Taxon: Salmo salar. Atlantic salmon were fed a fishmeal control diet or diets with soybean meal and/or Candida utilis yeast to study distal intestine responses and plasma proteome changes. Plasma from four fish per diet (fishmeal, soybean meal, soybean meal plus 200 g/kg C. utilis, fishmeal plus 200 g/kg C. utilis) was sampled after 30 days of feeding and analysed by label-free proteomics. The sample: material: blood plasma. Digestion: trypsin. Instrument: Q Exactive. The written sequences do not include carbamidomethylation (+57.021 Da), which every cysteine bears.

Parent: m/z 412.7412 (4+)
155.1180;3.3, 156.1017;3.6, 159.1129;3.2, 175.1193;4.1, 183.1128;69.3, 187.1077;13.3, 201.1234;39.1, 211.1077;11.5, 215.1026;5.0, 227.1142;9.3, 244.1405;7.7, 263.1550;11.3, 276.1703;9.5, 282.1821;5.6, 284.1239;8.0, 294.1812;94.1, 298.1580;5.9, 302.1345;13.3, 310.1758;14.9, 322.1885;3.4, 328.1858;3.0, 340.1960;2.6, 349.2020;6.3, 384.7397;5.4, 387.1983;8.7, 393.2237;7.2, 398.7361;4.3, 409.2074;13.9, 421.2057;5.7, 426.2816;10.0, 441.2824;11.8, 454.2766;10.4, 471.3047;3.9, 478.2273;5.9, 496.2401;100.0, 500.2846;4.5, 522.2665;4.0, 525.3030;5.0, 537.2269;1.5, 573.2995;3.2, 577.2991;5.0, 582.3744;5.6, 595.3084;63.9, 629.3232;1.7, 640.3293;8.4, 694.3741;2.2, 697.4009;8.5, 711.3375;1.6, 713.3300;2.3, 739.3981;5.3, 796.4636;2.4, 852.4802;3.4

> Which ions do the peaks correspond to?
310.1758	y2 +YK
525.3030	y4 +SK
263.1550	y4^2
640.3293	y5 +D
739.3981	y6 +V
852.4802	y7 +L
244.1405	b2 +SR
454.2766	b4 +PL
582.3744	b5 +K
697.4009	b6 +D
349.2020	b6^2
796.4636	b7 +V
398.7361	b7^2
227.1142	b2-NH3
340.1960	b6-H2O^2
426.2816	a4

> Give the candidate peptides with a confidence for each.
SRPLKDVLVDSKYK
Reliability: near certain, 99%

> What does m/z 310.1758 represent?
The peak at m/z 310.1758 belongs to y2, i.e. the last 2 residues (YK), charge 1+.

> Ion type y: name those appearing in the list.
y2, y4, y5, y6 and y7.

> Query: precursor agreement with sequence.
The m/z should be 412.7412 in theory, so the error is +0.1 ppm.

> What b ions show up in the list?
b2, b4, b5, b6 and b7.